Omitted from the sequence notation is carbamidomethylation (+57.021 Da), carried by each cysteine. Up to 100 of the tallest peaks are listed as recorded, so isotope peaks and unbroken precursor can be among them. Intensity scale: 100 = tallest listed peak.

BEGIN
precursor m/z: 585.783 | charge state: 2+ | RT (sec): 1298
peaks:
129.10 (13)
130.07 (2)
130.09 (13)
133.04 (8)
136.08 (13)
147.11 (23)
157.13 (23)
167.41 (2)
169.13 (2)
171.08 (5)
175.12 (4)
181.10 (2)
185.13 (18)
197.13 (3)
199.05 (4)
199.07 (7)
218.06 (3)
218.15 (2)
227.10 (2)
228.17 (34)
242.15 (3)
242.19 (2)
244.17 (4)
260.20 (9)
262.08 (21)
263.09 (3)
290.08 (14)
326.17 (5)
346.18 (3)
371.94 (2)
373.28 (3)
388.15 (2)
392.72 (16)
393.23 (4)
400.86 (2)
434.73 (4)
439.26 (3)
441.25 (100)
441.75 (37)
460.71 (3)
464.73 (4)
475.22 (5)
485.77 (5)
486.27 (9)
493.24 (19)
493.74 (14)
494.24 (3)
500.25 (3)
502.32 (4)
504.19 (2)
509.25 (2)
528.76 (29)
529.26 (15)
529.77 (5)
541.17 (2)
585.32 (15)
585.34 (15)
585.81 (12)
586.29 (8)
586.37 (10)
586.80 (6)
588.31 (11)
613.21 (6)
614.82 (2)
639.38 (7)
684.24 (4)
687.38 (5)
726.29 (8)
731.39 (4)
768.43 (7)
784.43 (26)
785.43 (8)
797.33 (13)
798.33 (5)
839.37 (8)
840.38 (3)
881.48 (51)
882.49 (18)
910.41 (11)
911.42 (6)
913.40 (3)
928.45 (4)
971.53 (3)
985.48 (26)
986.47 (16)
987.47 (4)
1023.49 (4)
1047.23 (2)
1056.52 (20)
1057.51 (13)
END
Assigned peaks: y1 +R 175.12; y3 +NG 346.18; y4 +E 475.22; y5 +L 588.31; y6 +V 687.38; y7 +P 784.43; y7(2+) 392.72; y8 +P 881.48; y8(2+) 441.25; b2 +CE 290.08; a1 133.04; a2 262.08; y8(2+) iso1 441.75; y7 iso1 785.43; y8 iso1 882.49
Peptide call: CEPPVLENGR [99%]
PTMs: only the fixed ones
Chemical formula: C48H79N15O17S
Stretches of unproven order: C1-E2, N8-G9
Apparently also in the isolation window: IAGCEHELLK (2+), giving y1 147.11; b2 185.13; b3 242.15; y2 260.20; y3 373.28; y4 502.32; y5 639.38; y6 768.43; b7 797.33; b8 910.41; y7 928.45; y8 985.48; b9 1023.49; y9 1056.52

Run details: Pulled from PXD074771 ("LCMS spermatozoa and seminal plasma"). This one is from Equus caballus. Sample conditions: material: spermatozoa (semen pellet). The digestion used trypsin. Measured on Q Exactive HF (HCD).